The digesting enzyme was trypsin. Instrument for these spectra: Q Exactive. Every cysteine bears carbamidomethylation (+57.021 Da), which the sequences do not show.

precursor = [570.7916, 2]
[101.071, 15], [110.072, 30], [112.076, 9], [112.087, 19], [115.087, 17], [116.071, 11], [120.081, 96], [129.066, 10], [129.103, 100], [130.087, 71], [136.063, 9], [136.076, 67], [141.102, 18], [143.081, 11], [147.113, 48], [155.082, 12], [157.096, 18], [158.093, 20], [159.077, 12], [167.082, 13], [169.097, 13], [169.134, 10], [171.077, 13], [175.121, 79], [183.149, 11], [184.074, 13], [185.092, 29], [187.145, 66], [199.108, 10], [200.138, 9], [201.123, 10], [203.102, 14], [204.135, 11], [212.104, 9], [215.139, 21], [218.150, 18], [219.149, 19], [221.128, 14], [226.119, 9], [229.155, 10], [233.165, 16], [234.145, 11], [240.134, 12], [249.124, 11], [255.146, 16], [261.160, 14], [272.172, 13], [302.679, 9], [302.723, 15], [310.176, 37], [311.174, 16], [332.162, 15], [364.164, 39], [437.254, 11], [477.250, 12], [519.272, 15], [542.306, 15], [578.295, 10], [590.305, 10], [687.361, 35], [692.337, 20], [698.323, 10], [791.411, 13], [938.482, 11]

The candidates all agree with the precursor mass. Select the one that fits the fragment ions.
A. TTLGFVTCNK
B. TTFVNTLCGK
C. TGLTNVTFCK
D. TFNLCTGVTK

Answer: B, TTFVNTLCGK.

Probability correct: 0.99
Peak assignments: 120.081 (immonium F), 129.103 (y1-H2O), 130.087 (y1-NH3), 147.113 (y1), 185.092 (b2-H2O), 203.102 (b2), 204.135 (y2), 332.162 (b3-H2O), 364.164 (y3), 477.250 (y4), 578.295 (y5), 692.337 (y6), 791.411 (y7), 938.482 (y8)